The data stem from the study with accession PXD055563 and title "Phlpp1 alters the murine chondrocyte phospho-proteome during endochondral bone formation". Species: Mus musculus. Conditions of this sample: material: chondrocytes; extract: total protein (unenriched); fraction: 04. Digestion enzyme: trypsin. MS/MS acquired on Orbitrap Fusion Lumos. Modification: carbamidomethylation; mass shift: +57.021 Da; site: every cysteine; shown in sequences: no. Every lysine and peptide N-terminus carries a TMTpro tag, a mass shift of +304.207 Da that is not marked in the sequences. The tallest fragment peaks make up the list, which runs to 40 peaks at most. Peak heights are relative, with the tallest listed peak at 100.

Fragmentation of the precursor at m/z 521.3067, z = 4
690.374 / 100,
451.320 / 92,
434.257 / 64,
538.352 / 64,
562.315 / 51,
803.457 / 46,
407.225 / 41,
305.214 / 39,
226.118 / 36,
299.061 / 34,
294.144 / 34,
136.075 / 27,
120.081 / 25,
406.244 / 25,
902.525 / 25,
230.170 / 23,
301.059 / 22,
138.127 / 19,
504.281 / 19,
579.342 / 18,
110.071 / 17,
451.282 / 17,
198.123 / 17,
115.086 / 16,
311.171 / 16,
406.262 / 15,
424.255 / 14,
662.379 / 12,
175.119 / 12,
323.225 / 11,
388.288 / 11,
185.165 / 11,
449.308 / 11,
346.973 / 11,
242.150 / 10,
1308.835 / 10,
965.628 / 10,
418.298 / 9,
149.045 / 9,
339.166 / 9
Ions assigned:
451.32 y1
538.35 y2
434.26 b1
562.32 b2
690.37 b3
803.46 b4
902.53 b5
406.26 a1
662.38 a3
242.15 int(QI)
305.21 intact tag
What it could be:
#1 EQQIVIQSSGGLSK (confidence 99%)
Modifications: only the fixed ones; Chemical formula: C78[13C]14H158N20[15N]4O29; Error: -0.0 ppm; Matched intensity: 49%; Bond coverage: 7 of 13; Source protein: Stress-70 protein, mitochondrial (Hspa9, P38647); Position in protein: 542-555; Order taken from the database: I6-L12